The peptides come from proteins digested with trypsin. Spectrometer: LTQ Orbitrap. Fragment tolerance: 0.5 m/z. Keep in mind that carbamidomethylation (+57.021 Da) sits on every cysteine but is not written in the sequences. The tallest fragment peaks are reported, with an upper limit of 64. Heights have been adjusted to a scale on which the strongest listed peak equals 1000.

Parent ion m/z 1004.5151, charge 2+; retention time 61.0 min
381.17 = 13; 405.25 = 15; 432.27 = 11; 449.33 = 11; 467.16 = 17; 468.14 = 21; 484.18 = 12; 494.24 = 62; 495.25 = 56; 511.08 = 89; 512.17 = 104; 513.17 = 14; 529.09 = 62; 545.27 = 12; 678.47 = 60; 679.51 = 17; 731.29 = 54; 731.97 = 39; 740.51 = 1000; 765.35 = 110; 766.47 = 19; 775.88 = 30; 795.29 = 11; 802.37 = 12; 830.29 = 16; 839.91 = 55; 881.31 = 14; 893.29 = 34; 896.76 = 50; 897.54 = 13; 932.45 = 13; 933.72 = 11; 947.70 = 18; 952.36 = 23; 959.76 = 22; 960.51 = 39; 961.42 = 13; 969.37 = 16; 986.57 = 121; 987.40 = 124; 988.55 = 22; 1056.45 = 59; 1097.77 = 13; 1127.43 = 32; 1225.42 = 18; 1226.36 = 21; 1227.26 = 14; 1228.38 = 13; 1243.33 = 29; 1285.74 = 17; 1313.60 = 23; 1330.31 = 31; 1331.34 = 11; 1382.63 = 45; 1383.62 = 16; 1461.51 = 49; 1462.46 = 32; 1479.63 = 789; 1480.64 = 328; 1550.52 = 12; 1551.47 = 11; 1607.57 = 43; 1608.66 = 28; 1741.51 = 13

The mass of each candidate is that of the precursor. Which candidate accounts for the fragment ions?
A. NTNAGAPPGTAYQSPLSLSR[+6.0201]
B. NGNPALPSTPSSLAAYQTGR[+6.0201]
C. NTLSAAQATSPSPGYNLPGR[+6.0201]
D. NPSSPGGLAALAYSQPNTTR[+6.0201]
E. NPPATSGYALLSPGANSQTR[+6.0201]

Which one? A, NTNAGAPPGTAYQSPLSLSR[+6.0201].

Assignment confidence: very high, 99%
Ion assignments:
468.14: y4+
511.08: b6-H2O+
512.17: b6-NH3+
513.17: b6-NH3+ iso1
529.09: b6+
678.47: y6+
679.51: y6+ iso1
731.29: y14-H2O++
740.51: y14++
765.35: y7+
766.47: y7+ iso1
775.88: y15++
839.91: y17++
881.31: b10+
893.29: y8+
896.76: y18++
952.36: b11+
1056.45: y9+
1127.43: y10+
1225.42: b13-H2O+
1226.36: b13-NH3+
1227.26: b13-NH3+ iso1
1243.33: b13+
1382.63: y13+
1383.62: y13+ iso1
1461.51: y14-H2O+
1462.46: y14-H2O+ iso1
1479.63: y14+
1480.64: y14+ iso1
1607.57: y16+
1608.66: y16+ iso1